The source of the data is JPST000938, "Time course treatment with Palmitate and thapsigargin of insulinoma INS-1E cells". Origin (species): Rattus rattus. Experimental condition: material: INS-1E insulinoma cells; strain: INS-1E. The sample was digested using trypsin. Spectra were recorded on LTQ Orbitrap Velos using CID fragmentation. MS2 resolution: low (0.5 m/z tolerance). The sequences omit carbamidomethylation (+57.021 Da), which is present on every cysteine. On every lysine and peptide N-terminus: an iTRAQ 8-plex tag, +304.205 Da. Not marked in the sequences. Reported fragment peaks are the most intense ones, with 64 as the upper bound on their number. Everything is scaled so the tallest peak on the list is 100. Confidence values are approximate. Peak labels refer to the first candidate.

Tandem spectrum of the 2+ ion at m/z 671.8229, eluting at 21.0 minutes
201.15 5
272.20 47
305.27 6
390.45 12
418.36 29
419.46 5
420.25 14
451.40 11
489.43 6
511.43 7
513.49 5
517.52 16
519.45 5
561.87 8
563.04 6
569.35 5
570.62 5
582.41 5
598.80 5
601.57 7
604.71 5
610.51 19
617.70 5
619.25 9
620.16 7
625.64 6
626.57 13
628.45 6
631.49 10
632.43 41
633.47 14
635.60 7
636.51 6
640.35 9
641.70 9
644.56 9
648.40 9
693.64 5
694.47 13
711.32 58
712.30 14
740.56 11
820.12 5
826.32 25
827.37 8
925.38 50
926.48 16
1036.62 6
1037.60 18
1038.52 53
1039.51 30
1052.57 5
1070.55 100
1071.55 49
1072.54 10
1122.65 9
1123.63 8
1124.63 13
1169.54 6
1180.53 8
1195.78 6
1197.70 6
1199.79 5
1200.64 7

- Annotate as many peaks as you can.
  711.32 = y5, 826.32 = y6 +D, 925.38 = y7 +V, 418.36 = b1 +L, 517.52 = b2 +V, 632.43 = b3 +D, 390.45 = a1, 489.43 = a2, 419.46 = b1 13C, 633.47 = b3 13C, 712.30 = y5 13C, 827.37 = y6 13C, 926.48 = y7 13C

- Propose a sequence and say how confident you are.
  LVDCCSER
Match probability: 0.95

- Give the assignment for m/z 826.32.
  mz=826.32; ion=y6; description=the last 6 residues (DCCSER), charge 1+

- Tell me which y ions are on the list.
  y5, y6 and y7.

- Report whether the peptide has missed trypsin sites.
  Zero.

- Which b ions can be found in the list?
  b1, b2 and b3.